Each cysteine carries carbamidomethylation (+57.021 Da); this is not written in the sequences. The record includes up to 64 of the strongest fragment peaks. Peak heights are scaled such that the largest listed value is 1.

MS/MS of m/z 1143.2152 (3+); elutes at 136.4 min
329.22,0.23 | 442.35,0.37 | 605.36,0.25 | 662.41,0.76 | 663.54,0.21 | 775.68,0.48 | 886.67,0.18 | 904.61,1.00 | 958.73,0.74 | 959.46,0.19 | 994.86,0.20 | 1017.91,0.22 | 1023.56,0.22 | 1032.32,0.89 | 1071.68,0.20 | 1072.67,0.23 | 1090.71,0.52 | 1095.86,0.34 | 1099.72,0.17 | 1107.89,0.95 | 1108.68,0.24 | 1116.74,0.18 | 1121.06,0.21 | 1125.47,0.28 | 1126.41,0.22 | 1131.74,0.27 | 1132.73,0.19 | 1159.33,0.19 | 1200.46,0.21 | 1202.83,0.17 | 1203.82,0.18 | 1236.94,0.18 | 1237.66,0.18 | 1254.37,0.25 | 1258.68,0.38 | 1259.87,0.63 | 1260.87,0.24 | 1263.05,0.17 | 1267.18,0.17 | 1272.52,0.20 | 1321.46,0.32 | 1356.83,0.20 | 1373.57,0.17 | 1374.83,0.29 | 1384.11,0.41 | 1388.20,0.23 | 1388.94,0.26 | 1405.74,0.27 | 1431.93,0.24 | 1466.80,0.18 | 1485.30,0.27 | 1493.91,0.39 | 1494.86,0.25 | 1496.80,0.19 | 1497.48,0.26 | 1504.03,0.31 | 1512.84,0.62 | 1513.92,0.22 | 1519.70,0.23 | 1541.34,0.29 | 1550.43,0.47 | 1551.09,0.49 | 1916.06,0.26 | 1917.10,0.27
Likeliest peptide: EKSP[Oxidation]LEGYSVCVFPDSLDEGANIEIGYLPGR 0.65
Identified fragments: [(329.22, "y3"), (442.35, "y4"), (605.36, "y5"), (662.41, "y6"), (775.68, "y7"), (904.61, "y8"), (1017.91, "y9"), (1131.74, "y10"), (1202.83, "y11"), (1259.87, "y12"), (1388.94, "y13"), (1504.03, "y14"), (1916.06, "y18"), (958.73, "y18²⁺"), (1032.32, "y19²⁺"), (1512.84, "b13"), (1263.05, "b23²⁺"), (1384.11, "b25²⁺"), (1493.91, "b27²⁺"), (1550.43, "b28²⁺"), (886.67, "y8-H2O"), (1072.67, "y20-H2O²⁺"), (1374.83, "b25-H2O²⁺"), (1541.34, "b28-H2O²⁺"), (663.54, "y6 13C"), (1132.73, "y10 13C"), (1260.87, "y12 13C"), (1513.92, "b13 13C"), (1917.10, "y18 13C")]

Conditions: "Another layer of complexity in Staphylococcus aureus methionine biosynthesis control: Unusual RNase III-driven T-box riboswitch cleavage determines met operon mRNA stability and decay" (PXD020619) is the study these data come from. Sample: Staphylococcus aureus subsp. aureus str. Newman. The sample: strain: Newman; material: cells; medium: chemically defined medium without methionine; treatment: methionine addition after methionine deprivation; dose: 10 mM methionine; time: 60 min after methionine addition; method: Orbitrap Elite, label-free. The digest was prepared with trypsin. Fragmentation was carried out by CID. Expect fragment mass errors of up to 0.5 m/z.